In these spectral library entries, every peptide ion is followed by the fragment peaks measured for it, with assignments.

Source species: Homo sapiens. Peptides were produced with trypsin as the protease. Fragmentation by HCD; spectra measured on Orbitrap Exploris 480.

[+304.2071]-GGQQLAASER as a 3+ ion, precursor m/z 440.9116
<peaks>
1013.526 0.04
1011.523 0.04
1009.515 0.05
1007.511 0.07
844.424 0.04
842.419 0.05
774.411 0.06 "y7"
757.383 0.05 "y7-NH3"
727.380 0.04
675.374 0.41 "b4"
658.348 0.06 "b4-NH3"
647.379 0.09 "a4"
646.351 0.31 "y6"
584.324 0.03
564.342 0.11
547.316 0.63 "b3"
546.312 0.03
533.268 1.00 "y5"
519.321 0.19 "a3"
516.240 0.04 "y5-NH3"
507.274 0.03
462.231 0.49 "y4"
451.320 0.05
445.203 0.05 "y4-NH3"
436.284 0.57
435.280 0.04
419.257 0.74 "b2"
418.253 0.03
391.262 0.05 "a2"
391.194 0.20 "y3"
375.235 0.04
374.167 0.11 "y3-NH3"
362.236 0.32 "b1"
356.156 0.06
341.146 0.04
323.225 0.10
308.161 0.03
305.214 0.09 "intact tag"
304.161 0.06 "y2"
297.119 0.05
287.135 0.06 "y2-NH3"
282.675 0.08
274.161 0.17
270.108 0.05
269.124 0.08
260.164 0.06
240.098 0.08
230.170 0.10
217.082 0.12 "int. SE"
212.103 0.05
197.128 0.07
189.087 0.06 "int. SE-CO"
186.087 0.09 "int. GQ"
185.128 0.04 "int. LA"
175.119 0.58 "y1"
159.092 0.03
159.076 0.03 "int. AS"
158.092 0.15 "y1-NH3"
157.133 0.04 "int. LA-CO"
143.081 0.06 "int. AA"
116.071 0.06
115.087 0.11 "int. AA-CO"
112.087 0.07 "imm(R-NH3)"
110.071 0.06
</peaks>
Est. probability: 99%

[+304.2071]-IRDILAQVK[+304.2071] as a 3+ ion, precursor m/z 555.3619
<peaks>
1381.828 0.24
1379.819 0.13
1377.816 0.14
1355.835 0.62
1353.835 1.00
1351.825 0.38
1349.819 0.49
1336.811 0.26
1335.809 0.12
1334.800 0.11
1279.793 0.17
1213.757 0.11 "b8"
1185.762 0.34 "a8"
1114.691 0.35 "b7"
1086.695 0.24 "a7"
986.632 0.22 "b6"
958.637 0.15 "a6"
898.567 0.15 "b5-NH3"
785.483 0.29 "b4-NH3"
766.960 0.10
754.980 0.95
754.478 0.56
753.976 0.30
749.482 0.20 "y4"
746.468 0.22
744.422 0.13
743.415 0.10
717.958 0.24
689.425 0.14 "b3"
680.436 0.12
678.447 0.13 "y3"
672.399 0.48 "b3-NH3"
661.420 0.10
607.383 0.10 "b8++"
573.015 0.16
557.848 0.46 "b7++"
550.388 0.34 "y2"
543.851 0.21
540.327 0.13
539.992 0.12
539.313 0.14
493.820 0.14 "b6++"
475.319 0.62
451.320 0.92 "y1"
444.304 0.13
418.298 0.27 "b1"
400.216 0.13
345.217 0.31 "b3++"
309.225 0.11
305.214 0.29 "intact tag"
297.201 0.13
296.203 0.11
286.690 0.11
230.170 0.55
222.157 0.14
218.113 0.22
212.103 0.11
201.087 0.10
175.119 0.11
147.113 0.11
147.076 0.42
136.076 0.21
120.081 0.25
110.071 0.34
</peaks>
Est. probability: 99%

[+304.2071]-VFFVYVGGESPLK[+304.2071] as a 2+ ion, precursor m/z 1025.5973
<peaks>
1609.715 0.09
1494.686 0.07
1363.647 0.09
1264.577 0.20
1247.552 0.10
1238.625 0.06
1137.589 0.13
1136.518 0.21
996.495 0.08
991.575 0.05 "y7"
976.487 0.12
960.551 0.07 "b5"
895.448 0.37
867.450 0.06
861.461 0.25
797.488 0.12 "b4"
762.393 0.20
748.380 1.00
747.379 0.06
720.386 0.06
698.420 0.13 "b3"
661.455 0.09 "y3"
619.815 0.08
619.337 0.37
610.809 0.06
602.362 0.10
599.351 0.08
551.352 0.10 "b2"
512.749 0.07
490.296 0.15
489.278 0.17
452.283 0.08
451.320 0.18 "y1"
448.227 0.09
444.209 0.05
419.257 0.14
404.283 0.17 "b1"
387.097 0.08
376.288 0.09 "a1"
376.194 0.31
375.133 0.08
374.693 0.08
343.161 0.06 "int. VGGE"
329.182 0.05
305.215 0.15 "intact tag"
289.162 0.08
277.118 0.18
274.122 0.06
272.135 0.07
246.127 0.05
230.170 0.19
228.134 0.11
216.098 0.13
215.139 0.06
200.139 0.07
197.128 0.07
175.119 0.23
158.092 0.05
152.057 0.08
136.076 0.05 "imm(Y)"
136.062 0.07
120.081 0.71 "imm(F)"
112.051 0.07
110.071 0.06
</peaks>
Est. probability: 99%

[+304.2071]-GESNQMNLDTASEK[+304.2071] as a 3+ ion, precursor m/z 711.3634
<peaks>
1268.611 0.11
1267.598 0.07
1201.560 0.12
1200.558 0.12
1199.554 0.07
1171.426 0.07
951.458 0.09 "b6"
840.485 0.07
820.410 0.27 "b5"
792.420 0.08 "a5"
790.460 0.11
738.434 0.10 "y4"
694.354 0.08
692.354 0.22 "b4"
679.345 0.08
677.379 0.11
667.396 0.13 "y3"
608.373 0.13
578.312 0.13 "b3"
560.300 0.09 "b3-H2O"
548.371 0.08
538.351 0.08
508.342 0.08
491.277 0.26 "b2"
461.304 0.07
451.320 0.58 "y1"
434.257 0.16
420.240 0.07 "y5++"
418.299 0.19
404.283 0.17
396.151 0.10
392.718 0.11
390.303 0.07
388.288 0.17
362.236 0.13 "b1"
330.060 0.07
323.225 0.17
322.188 0.09
312.049 0.19
305.214 0.38 "intact tag"
285.120 0.09
274.188 0.08
267.108 0.17
230.170 0.51
228.135 0.09
226.083 0.07
217.082 0.09
200.103 0.09
199.071 0.07
175.119 0.53
173.150 0.11
171.076 0.08
169.134 0.10
158.092 0.15
156.077 0.21
155.082 0.09
152.057 1.00
136.076 0.13
136.062 0.63
120.081 0.15
115.087 0.10
112.087 0.12
112.051 0.30
110.071 0.62
</peaks>
Est. probability: 99%